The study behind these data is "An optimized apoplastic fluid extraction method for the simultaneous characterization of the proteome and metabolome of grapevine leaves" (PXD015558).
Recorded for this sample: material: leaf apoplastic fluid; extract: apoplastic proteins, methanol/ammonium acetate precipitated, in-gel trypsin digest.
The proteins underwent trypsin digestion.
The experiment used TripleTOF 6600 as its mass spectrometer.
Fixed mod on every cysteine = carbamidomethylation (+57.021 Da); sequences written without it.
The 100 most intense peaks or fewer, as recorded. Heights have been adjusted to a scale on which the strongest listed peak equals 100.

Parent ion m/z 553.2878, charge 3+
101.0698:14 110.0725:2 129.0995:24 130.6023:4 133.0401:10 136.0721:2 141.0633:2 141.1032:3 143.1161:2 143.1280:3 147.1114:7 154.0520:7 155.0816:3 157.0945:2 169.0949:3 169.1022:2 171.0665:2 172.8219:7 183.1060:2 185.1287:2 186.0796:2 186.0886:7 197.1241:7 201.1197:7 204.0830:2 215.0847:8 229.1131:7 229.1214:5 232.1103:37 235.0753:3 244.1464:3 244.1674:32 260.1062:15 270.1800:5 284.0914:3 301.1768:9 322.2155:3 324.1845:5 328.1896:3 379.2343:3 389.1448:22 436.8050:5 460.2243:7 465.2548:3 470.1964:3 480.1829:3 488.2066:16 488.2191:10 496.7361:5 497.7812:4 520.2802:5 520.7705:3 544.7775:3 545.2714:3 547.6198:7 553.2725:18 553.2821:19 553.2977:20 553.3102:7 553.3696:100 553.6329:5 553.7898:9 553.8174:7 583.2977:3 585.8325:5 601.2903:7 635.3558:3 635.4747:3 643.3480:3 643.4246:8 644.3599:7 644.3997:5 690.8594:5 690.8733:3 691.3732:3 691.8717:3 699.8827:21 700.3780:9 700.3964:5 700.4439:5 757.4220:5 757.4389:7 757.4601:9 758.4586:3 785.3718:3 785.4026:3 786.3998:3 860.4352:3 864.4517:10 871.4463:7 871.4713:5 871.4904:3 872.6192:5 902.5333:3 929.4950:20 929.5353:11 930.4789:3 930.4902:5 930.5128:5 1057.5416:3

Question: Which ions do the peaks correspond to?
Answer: y1 +K (147.1114) | y6 (643.4246) | y6++ (322.2155) | y7 +G (700.4439) | y8 +G (757.4601) | y8++ (379.2343) | y10 +GD (929.4950) | y10++ (465.2548) | y11 +Q (1057.5416) | y12++ +I (585.8325) | y13++ +V (635.3558) | y14++ +E (699.8827) | b2 +CV (260.1062) | b3 +E (389.1448) | b4 +V (488.2191) | b5 +I (601.2903) | b7 +QG (786.3998) | y1-H2O (129.0995) | y11-H2O++ (520.2802) | y11-NH3++ (520.7705) | y14-H2O++ (690.8733) | y14-NH3++ (691.3732) | b4-H2O (470.1964) | b5-H2O (583.2977) | a1 (133.0401) | a2 (232.1103) | a4 (460.2243) | prec-NH3+++ (547.6198) | prec+++ (553.2977) | VEV internal (328.1896) | Imm-Q (101.0698) | prec+++ M+1 (553.6329) | y14-NH3++ M+1 (691.8717) | y14++ M+1 (700.3780) | y14++ M+1 (700.3964) | y8 M+1 (758.4586) | y10 M+1 (930.4902)

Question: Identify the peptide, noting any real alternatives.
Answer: CVEVIQGDGGPGTIKK
Match probability: 90%

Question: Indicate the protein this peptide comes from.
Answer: Major allergen Pru av 1 (PRUA1_10, A0A438DX05), residues 41 to 56; it is shared, with other genes numbering 1.

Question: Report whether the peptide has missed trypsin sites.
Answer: Yes, 1: after K15.

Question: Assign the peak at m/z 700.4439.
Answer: The peak at m/z 700.4439 is the ion y7, which here means the last 7 residues (GPGTIKK), charge 1+.

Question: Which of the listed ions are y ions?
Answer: y1, y6, y7, y8, y10, y11, y12, y13 and y14.